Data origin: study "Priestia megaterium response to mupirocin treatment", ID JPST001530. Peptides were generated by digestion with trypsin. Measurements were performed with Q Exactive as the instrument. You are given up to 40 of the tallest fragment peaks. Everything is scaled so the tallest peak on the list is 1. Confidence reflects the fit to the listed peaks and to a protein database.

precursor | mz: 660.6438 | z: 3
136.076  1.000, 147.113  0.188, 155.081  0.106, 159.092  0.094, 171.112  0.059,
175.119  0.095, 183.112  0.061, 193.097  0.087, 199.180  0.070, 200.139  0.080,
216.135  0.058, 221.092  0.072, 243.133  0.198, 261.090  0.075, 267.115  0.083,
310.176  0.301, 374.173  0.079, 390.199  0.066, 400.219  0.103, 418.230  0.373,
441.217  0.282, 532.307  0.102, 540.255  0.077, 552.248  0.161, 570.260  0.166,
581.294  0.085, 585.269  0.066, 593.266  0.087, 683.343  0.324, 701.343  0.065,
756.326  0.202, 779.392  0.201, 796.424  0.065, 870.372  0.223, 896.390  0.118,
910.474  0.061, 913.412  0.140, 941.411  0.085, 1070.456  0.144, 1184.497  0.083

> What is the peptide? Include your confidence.
YGYRTDNAENLIEMYK 0.99

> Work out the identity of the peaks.
Imm-Y (136.076) | y1 (147.113) | a2 (193.097) | b2 (221.092) | int(IE) (243.133) | int(EM) (261.090) | y2 (310.176) | int(IEM) (374.173) | y6-NH3(2+) (390.199) | y3 (441.217) | b4 (540.255) | y4-H2O (552.248) | y4 (570.260) | y5 (683.343) | b6 (756.326) | y6 (796.424) | b7 (870.372) | y7 (910.474) | a8 (913.412) | b8 (941.411) | b9 (1070.456) | b10 (1184.497)
Probable second peptide in the scan: DSKADLALMGVTPTYPSSK, 3+, precursor 661.00. Ions: y4 (418.230) | y5 (581.294) | b7 (701.343) | y7 (779.392)